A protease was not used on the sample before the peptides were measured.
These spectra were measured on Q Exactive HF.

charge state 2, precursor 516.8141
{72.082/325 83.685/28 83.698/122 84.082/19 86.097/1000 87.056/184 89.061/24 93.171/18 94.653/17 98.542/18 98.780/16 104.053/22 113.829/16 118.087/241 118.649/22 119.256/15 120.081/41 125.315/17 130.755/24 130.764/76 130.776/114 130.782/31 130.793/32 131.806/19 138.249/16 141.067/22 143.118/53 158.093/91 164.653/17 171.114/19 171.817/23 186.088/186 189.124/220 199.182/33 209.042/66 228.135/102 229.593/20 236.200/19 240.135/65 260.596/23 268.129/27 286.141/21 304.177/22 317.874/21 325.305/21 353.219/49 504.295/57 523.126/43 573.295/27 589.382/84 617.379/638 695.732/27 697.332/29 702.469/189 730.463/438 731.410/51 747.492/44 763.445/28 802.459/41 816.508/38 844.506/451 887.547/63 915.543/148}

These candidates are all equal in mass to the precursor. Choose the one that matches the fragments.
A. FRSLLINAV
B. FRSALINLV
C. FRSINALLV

Candidate A.

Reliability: almost certain
Peak annotations: 118.087 (y1+ +V), 189.124 (y2+ +A), 304.177 (b2+ +FR), 504.295 (b4+ +SL), 617.379 (b5+ +L), 730.463 (b6+ +I), 844.506 (b7+ +N), 915.543 (b8+ +A), 171.114 (y2-H2O+), 286.141 (y3-NH3+), 589.382 (a5+), 702.469 (a6+), 816.508 (a7+), 887.547 (a8+), 158.093 (int NA-CO), 186.088 (int NA), 228.135 (int IN), 72.082 (imm. V), 86.097 (imm. L/I), 87.056 (imm. N), 120.081 (imm. F)